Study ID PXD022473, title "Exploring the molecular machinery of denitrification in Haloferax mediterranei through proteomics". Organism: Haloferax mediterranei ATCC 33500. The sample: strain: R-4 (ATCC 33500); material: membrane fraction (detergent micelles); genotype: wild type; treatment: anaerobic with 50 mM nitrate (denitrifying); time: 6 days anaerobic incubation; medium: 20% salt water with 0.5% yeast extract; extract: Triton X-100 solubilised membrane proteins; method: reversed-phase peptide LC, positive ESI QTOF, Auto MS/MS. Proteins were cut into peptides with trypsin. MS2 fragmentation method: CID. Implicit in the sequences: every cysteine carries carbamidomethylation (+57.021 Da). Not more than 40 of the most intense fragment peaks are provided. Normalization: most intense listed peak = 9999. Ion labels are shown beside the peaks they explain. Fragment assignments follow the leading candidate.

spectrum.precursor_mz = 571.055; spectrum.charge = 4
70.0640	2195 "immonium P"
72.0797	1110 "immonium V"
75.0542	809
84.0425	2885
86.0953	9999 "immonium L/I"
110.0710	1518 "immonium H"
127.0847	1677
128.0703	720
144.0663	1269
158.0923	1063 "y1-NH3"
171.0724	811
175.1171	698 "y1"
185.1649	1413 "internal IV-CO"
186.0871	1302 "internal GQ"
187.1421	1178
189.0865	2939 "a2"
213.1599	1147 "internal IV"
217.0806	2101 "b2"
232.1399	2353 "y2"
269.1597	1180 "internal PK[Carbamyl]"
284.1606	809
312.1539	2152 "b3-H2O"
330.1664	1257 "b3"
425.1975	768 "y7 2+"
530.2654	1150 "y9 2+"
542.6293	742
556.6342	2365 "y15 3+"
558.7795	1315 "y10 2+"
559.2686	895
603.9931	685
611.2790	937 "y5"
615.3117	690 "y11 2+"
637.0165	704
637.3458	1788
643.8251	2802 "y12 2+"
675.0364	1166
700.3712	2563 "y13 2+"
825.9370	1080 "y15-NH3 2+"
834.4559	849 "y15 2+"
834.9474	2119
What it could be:
#1 DTIVGQPK[Carbamyl]LGLGPLHTTYDGR (fairly confident, 90%)
Bond coverage: 12 of 20
Protein match: Nitrous-oxide reductase (nosZ, I3R9L6)
Precursor neutral mass: 2280.191 Da
Order not shown by the fragments: D1-T2, V4-Q6, P7-K8, P13-L14, H15-T16, T17-D19